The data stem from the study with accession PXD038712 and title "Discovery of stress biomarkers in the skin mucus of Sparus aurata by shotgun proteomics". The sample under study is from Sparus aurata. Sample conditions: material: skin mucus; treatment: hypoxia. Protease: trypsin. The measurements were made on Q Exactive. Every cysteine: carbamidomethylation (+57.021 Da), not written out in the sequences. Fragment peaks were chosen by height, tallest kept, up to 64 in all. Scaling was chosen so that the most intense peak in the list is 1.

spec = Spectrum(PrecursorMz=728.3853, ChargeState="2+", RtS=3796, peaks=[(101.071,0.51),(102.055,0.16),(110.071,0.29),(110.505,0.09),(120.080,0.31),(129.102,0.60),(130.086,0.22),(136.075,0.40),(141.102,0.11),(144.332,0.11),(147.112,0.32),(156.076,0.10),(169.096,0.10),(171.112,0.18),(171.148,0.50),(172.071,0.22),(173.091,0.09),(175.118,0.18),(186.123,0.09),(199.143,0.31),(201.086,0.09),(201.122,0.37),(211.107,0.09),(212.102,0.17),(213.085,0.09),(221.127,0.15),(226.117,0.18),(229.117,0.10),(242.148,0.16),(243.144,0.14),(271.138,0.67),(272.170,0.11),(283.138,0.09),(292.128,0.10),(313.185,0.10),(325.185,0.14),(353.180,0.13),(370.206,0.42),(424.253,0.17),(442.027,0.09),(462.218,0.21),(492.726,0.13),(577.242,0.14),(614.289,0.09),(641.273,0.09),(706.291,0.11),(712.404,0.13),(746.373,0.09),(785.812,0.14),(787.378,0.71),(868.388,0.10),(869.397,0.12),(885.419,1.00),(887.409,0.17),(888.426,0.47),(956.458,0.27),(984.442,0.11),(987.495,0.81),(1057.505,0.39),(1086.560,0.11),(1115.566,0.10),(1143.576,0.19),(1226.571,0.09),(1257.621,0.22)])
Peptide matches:
1. VVNGVVTPLDEGEK (high, 99%)
Modifications: none
Calculated mass: 1454.7617 Da
Error: -3.9 ppm
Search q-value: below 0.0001
From protein: Clustered mitochondria protein homolog (si:ch211-166a6.5, A0A671VX12)
Location: 1236-1249
Assigned peaks: imm. E = 102.055, y_1-H2O = 129.102, y_1-NH3 = 130.086, y_1 = 147.112, a_2 = 171.148, b_2 = 199.143, internal VNG = 271.138, b_3 = 313.185, b_4-NH3 = 353.180, b_4 = 370.206, y_4 = 462.218, y_5 = 577.242, internal PLDEGE = 641.273, y_7 = 787.378, y_8 = 888.426, y_9 = 987.495, y_10 = 1086.560, y_11 = 1143.576, y_12 = 1257.621